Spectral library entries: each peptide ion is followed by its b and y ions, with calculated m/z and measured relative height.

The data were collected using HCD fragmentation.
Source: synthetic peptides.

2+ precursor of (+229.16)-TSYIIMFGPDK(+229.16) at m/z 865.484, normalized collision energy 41
331.218 34 b1
376.276 98 y1
418.250 61 b2
491.303 4 y2
581.313 100 b3
588.355 23 y3
645.377 42 y4
694.397 79 b4
792.445 21 y5
807.481 47 b5
923.486 14 y6
938.522 16 b6
1036.570 6 y7
1085.590 4 b7
1142.612 2 b8

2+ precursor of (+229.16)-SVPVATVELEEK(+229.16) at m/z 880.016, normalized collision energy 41
317.202 100 b1
376.276 28 y1
416.271 63 b2
505.318 21 y2
513.323 5 b3
612.392 14 b4
634.361 15 y3
683.429 9 b5
747.445 17 y4
784.477 10 b6
876.488 14 y5
883.545 4 b7
975.556 8 y6
1012.588 8 b8
1076.604 9 y7
1125.672 1 b9
1147.641 10 y8
1246.709 2 y9
1254.714 2 b10
1343.762 19 y10
1383.757 2 b11
1442.830 1 y11

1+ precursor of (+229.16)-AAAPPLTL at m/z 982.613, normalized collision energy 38
233.150 9 y2
301.207 34 b1
346.234 1 y3
372.244 94 b2
443.282 100 b3
540.334 71 b4
750.471 2 b6

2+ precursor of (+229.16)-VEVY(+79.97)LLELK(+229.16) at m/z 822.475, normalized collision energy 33
329.239 100 b1
376.276 96 y1
458.281 84 b2
489.360 84 y2
557.350 34 b3
618.402 42 y3
731.486 30 y4
800.379 24 b4
844.570 27 y5
913.463 27 b5
1026.547 23 b6
1087.600 19 y6
1155.590 45 b7
1186.669 31 y7
1268.674 20 b8
1315.711 8 y8

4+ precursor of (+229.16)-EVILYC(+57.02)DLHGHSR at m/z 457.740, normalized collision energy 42
175.119 20 y1
262.151 8 y2
297.149 13 y5^2
353.691 3 y6^2
359.213 86 b1
399.210 7 y3
411.204 2 y7^2
456.231 39 y4
458.281 100 b2
491.220 6 y8^2
571.365 31 b3
572.751 2 y9^2
593.290 21 y5
684.449 3 b4
706.374 10 y6
821.401 8 y7
981.432 5 y8

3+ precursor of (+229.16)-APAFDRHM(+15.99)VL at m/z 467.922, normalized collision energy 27
132.102 12 y1
231.170 14 y2
301.207 18 b1
336.187 8 y5^2
378.206 5 y3
444.250 23 b6^2
512.780 100 b7^2
515.265 1 y4
551.279 2 y9^2
586.298 49 b8^2
616.366 2 b4
635.832 14 b9^2
731.393 8 b5
786.393 3 y6
887.494 1 b6
933.461 1 y7

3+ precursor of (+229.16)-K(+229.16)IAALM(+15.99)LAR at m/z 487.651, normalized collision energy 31
175.119 74 y1
294.218 34 b1^2
350.760 34 b2^2
359.240 10 y3
386.278 46 b3^2
421.797 47 b4^2
478.339 96 b5^2
551.857 100 b6^2
608.399 46 b7^2
643.917 39 b8^2
690.397 8 y6
761.434 19 y7
874.518 8 y8

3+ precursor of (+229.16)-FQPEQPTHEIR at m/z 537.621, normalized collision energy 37
175.119 10 y1
277.656 11 y4^2
288.203 18 y2
328.180 4 y5^2
376.706 8 y6^2
377.239 19 b1
417.246 8 y3
505.297 100 b2
554.305 18 y4
602.350 1 b3
655.352 15 y5
731.393 33 b4
752.405 60 y6
859.451 9 b5
880.464 7 y7
1009.506 2 y8
1057.552 1 b7
1106.559 2 y9

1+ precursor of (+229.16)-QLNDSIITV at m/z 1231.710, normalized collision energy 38
219.134 1 y2
358.229 77 b1
471.313 25 b2
585.356 18 b3
700.383 100 b4
787.415 74 b5
900.499 23 b6
1013.583 8 b7
1114.631 1 b8

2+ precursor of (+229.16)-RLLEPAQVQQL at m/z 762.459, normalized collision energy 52
132.102 38 y1
260.160 3 y2
386.271 79 b1
419.771 100 b5^2
455.290 21 b6^2
499.355 21 b2
519.319 13 b7^2
612.439 24 b3
741.482 49 b4
838.535 10 b5
909.572 24 b6
1037.630 9 b7

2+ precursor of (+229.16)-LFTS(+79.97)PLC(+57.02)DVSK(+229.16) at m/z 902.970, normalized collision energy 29
343.254 37 b1
376.276 18 y1
463.308 20 y2
490.323 28 b2
562.376 41 y3
591.370 16 b3
677.403 11 y4
731.846 1 y10^2
758.369 4 b4
837.434 18 y5
950.518 3 y6
968.506 6 b6
1047.571 100 y7
1128.536 2 b7
1214.569 2 y8
1243.563 10 b8
1315.617 4 y9
1342.632 3 b9
1462.685 3 y10

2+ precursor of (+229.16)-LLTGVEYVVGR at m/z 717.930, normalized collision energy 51
175.119 71 y1
232.140 25 y2
331.209 17 y3
343.254 100 b1
430.277 10 y4
456.338 46 b2
557.386 29 b3
593.341 17 y5
614.407 87 b4
713.476 38 b5
722.383 3 y6
821.452 1 y7
842.518 32 b6
878.473 3 y8
979.521 2 y9
1005.582 2 b7
1092.605 2 y10

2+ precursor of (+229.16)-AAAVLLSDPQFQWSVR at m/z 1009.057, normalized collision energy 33
175.119 7 y1
301.207 14 b1
361.219 2 y3
372.244 15 b2
443.282 29 b3
542.350 36 b4
547.299 3 y4
655.434 28 b5
675.357 2 y5
768.518 16 b6
822.426 2 y6
855.550 6 b7
970.577 51 b8
1047.537 100 y8
1162.564 4 y9
1195.688 2 b10
1249.596 11 y10
1342.757 1 b11
1362.680 8 y11
1475.764 9 y12
1574.833 3 y13
1645.870 2 y14
1716.907 2 y15

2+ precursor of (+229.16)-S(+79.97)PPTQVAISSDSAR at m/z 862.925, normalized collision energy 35
175.119 29 y1
246.156 6 y2
333.188 54 y3
397.169 100 b1
448.215 3 y4
535.247 4 y5
616.318 2 y12^2
622.279 10 y6
664.844 35 y13^2
735.363 8 y7
806.400 18 y8
820.380 3 b5
905.469 9 y9
919.449 4 b6
990.486 2 b7
1033.527 6 y10
1103.570 2 b8
1134.575 4 y11
1231.628 19 y12
1328.680 85 y13